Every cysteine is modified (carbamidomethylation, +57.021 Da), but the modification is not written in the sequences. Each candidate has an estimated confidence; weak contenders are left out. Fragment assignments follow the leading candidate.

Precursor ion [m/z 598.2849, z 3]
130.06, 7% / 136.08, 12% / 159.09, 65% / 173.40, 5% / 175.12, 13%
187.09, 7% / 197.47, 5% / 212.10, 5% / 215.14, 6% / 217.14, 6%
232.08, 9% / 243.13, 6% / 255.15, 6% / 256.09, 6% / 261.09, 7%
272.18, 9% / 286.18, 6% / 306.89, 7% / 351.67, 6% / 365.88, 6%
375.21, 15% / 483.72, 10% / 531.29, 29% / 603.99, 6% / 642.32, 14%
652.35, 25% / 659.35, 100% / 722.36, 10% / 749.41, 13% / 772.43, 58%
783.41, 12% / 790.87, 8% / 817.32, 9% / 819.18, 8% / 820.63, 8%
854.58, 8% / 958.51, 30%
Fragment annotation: 159.09: Imm-W | 175.12: y1 | 215.14: int(TL) | 232.08: b2 | 531.29: y4 | 642.32: y5-NH3 | 659.35: y5 | 772.43: y6 | 817.32: b7-H2O | 958.51: y7
Proposed sequence: ACMEETLWLQENIR, fairly high
PTMs: only the fixed ones; Molecular formula: C76H121N21O25S2; Mass error: +2.5 ppm; Matched intensity: 59%; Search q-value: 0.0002; Order taken from the database: A1-C2, M3-L7, E11-I13

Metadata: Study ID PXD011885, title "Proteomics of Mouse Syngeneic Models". Source species: Mus musculus. The sample: strain: LLCsr; tumor type: lung cancer; extract: membrane-enriched fraction. Enzyme used for proteolysis: trypsin. Spectra from Q Exactive, fragmentation method HCD.